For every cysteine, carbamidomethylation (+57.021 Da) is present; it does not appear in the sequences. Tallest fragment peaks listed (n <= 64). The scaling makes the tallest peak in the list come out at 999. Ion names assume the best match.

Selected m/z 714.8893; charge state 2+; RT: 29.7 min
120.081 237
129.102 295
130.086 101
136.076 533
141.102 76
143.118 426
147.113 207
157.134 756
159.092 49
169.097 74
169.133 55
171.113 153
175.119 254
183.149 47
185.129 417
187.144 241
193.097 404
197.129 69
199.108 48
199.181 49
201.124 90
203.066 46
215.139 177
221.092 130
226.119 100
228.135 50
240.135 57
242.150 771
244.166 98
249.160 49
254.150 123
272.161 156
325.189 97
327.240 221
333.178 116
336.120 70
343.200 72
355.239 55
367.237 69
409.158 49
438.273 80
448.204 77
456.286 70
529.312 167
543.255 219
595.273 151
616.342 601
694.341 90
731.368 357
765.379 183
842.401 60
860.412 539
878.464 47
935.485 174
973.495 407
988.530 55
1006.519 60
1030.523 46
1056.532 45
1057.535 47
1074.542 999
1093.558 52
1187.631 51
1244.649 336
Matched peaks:
- y_1, 175.119
- y_5, 529.312
- y_6, 616.342
- y_7, 731.368
- y_8, 860.412
- y_9, 973.495
- y_10, 1074.542
- y_11, 1187.631
- y_12, 1244.649
- b_2, 185.129
- b_3, 242.150
- b_5, 456.286
- y_8-H2O, 842.401
- y_10-H2O, 1056.532
- b_5-H2O, 438.273
- a_2, 157.134
- internal IG-CO, 143.118
- internal IG, 171.113
- internal IT-CO, 187.144
- internal IT-H2O, 197.129
- internal PT, 199.108
- internal DS, 203.066
- internal IT, 215.139
- internal GIT-H2O, 254.150
- internal GIT, 272.161
- y_10-H2O iso1, 1057.535
Best match: AIGITLEDSPTGVR (99%)
Modified residues: none
Molecular formula: C61H105N17O22
Precursor mass error: +1.4 ppm
Cleavages seen: 9 of 13
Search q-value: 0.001
Neutral mass: 1427.764 Da
Order not shown by the fragments: A1-I2, P10-V13
Probable second peptide in the scan: GYDSAGIAVFDGEK [z=2] - y_1 147.113, b_2 221.092, y_3 333.178, b_3 336.120, y_4 448.204, y_5 595.273, y_6 694.341, y_7 765.379, y_8 878.464, y_9 935.485, y_10 1006.519, y_11 1093.558

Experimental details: Digestion was done with trypsin. Acquisition: HCD on Q Exactive HF.